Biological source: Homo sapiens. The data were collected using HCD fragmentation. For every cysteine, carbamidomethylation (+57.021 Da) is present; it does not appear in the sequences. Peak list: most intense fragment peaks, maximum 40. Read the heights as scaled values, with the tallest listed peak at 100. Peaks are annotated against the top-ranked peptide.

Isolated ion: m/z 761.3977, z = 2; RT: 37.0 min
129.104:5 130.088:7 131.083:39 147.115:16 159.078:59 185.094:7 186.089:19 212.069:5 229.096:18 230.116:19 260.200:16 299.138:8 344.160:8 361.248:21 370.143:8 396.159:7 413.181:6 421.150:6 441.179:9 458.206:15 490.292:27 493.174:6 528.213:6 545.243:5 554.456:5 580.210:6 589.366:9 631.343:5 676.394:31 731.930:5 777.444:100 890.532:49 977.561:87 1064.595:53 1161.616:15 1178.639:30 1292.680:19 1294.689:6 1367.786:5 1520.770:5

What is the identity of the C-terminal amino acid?
K, lysine.

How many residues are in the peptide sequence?
The peptide has 15 residues.

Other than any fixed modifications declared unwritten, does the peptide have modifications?
None to report.

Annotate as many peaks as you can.
y1 = 147.115, y2 = 260.200, y3 = 361.248, y4 = 490.292, y5 = 589.366, y6 = 676.394, y7 = 777.444, y8 = 890.532, y9 = 977.561, y10 = 1064.595, y11 = 1178.639, y12 = 1292.680, b2 = 159.078, b3 = 230.116, b4 = 344.160, b5 = 458.206, b6 = 545.243, y1-H2O = 129.104, y1-NH3 = 130.088, y11-NH3 = 1161.616, b5-NH3 = 441.179, b6-NH3 = 528.213, a2 = 131.083, internal-AN = 186.089, internal-NN = 229.096

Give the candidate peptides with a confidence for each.
SAANNSSITSVETLK
Probability: 0.99

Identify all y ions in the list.
y1, y2, y3, y4, y5, y6, y7, y8, y9, y10, y11 and y12.